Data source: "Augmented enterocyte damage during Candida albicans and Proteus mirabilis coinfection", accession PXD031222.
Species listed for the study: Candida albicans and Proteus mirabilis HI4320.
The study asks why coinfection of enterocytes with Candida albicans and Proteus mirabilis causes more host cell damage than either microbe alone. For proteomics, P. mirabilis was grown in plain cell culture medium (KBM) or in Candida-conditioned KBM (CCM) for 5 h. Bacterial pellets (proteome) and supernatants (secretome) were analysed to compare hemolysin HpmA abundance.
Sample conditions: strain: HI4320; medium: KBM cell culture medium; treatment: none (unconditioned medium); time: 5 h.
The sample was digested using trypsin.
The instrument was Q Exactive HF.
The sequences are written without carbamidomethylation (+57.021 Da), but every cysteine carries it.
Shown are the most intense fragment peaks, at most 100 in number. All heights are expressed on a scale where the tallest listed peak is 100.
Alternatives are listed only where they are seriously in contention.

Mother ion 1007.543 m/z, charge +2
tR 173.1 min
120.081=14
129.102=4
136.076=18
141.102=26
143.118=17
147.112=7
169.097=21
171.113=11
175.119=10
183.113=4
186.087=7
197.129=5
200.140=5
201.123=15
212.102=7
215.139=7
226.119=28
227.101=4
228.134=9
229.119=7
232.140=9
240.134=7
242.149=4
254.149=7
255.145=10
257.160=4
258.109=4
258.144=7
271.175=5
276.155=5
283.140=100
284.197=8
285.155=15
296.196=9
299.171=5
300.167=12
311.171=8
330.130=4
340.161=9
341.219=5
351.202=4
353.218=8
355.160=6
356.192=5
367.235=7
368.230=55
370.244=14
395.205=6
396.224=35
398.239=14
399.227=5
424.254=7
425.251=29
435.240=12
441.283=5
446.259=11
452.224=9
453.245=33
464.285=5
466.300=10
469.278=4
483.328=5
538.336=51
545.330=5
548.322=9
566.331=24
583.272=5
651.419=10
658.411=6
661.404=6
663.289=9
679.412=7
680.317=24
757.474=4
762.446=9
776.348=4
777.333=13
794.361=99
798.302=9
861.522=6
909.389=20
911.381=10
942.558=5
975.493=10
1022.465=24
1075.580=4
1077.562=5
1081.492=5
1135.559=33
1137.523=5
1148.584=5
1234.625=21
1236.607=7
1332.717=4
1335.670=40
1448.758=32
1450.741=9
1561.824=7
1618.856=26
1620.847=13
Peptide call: PAGGIGLLTVILDNPMGYGR
Confidence in the match: confident, 99%
Modifications: none; Chemical formula: C90H148N24O26S; Monoisotopic mass: 2013.0717 Da; Explained intensity: 75%; Organism: Proteus mirabilis; Stretches of unproven order: P1-A2
Annotated peaks: y1+ = 175.119, y2+ = 232.140, y3+ = 395.205, y4+ = 452.224, y5+ = 583.272, y6+ = 680.317, y7+ = 794.361, y8+ = 909.389, y9+ = 1022.465, y10+ = 1135.559, y11+ = 1234.625, y12+ = 1335.670, y13+ = 1448.758, y14+ = 1561.824, y15+ = 1618.856, b2+ = 169.097, b3+ = 226.119, b4+ = 283.140, b5+ = 396.224, b6+ = 453.245, b7+ = 566.331, b8+ = 679.412, y6-NH3+ = 663.289, y7-NH3+ = 777.333, b6-H2O+ = 435.240, b7-H2O+ = 548.322, b8-H2O+ = 661.404, b9-H2O+ = 762.446, b10-H2O+ = 861.522, a2+ = 141.102, a4+ = 255.145, a5+ = 368.230, a6+ = 425.251, a7+ = 538.336, a8+ = 651.419, int(GI-CO) = 143.118, int(GI) = 171.113, int(TV-H2O) = 183.113, int(AGG) = 186.087, int(LT-H2O) = 197.129, int(TV) = 201.123, int(NP) = 212.102, int(LT) = 215.139, int(GGI) = 228.134, int(LD) = 229.119, int(IGL) = 284.197, int(GGIG) = 285.155, int(AGGI) = 299.171, int(GIGL) = 341.219, immonium Y = 136.076